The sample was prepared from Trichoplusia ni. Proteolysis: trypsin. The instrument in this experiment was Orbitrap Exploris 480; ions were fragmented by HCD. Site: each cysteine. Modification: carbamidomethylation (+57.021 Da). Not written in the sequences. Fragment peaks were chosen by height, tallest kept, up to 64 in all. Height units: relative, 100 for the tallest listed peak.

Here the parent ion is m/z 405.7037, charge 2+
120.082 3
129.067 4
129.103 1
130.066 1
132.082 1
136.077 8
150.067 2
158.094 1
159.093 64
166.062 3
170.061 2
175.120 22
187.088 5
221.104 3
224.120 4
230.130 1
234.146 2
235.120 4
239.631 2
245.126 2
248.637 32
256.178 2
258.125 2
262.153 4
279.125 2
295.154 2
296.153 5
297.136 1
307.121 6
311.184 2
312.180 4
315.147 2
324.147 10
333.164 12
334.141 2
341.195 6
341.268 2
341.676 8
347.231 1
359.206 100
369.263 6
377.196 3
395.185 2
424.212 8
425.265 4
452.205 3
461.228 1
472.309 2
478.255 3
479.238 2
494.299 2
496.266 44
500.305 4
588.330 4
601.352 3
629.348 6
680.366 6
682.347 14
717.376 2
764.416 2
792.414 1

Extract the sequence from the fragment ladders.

Charge 2+ and m/z 405.7037 put the neutral mass of the precursor at 809.393 Da.

y ions, from the C-terminus, starting at water plus a proton (19.018):
y1 175.120: +156.102 = R
y2 262.153: +87.033 = S
y3 359.206: +97.053 = P
y4 496.266: +137.060 = H
y5 682.347: +186.081 = W
Last y -> MH+ (whole peptide): 128.05 = a gap, perhaps Q, or A + G

b ladder from the N-terminus, baseline proton = 1.007:
b(n) 129.067: +128.060 = a gap, perhaps Q, or A + G
b(n) 315.147: +186.080 = W
b(n) 452.205: +137.058 = H
Remainder from the last b ion to MH+ minus water: 340.18 = a gap, not read here

These steps get as far as [128.060]WHPSR, leaving the gaps open.

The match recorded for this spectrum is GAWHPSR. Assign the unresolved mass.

GA accounts for the 128.060 gap (calc. 128.059).
Total: 809.393 Da calculated, 809.393 Da from the precursor.

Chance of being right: 0.99
Fragment ions: {"175.120": "y1", "262.153": "y2", "359.206": "y3", "496.266": "y4", "248.637": "y4^2+", "682.347": "y5", "341.676": "y5^2+", "377.196": "y6^2+", "129.067": "b2", "315.147": "b3", "452.205": "b4", "158.094": "y1-NH3", "245.126": "y2-NH3", "341.195": "y3-H2O", "478.255": "y4-H2O", "479.238": "y4-NH3", "239.631": "y4-H2O^2+", "333.164": "y5-NH3^2+", "297.136": "b3-H2O", "424.212": "a4", "230.130": "internal AW-CO", "235.120": "internal HP", "258.125": "internal AW", "296.153": "internal WH-CO", "324.147": "internal WH", "395.185": "internal AWH", "159.093": "imm W"}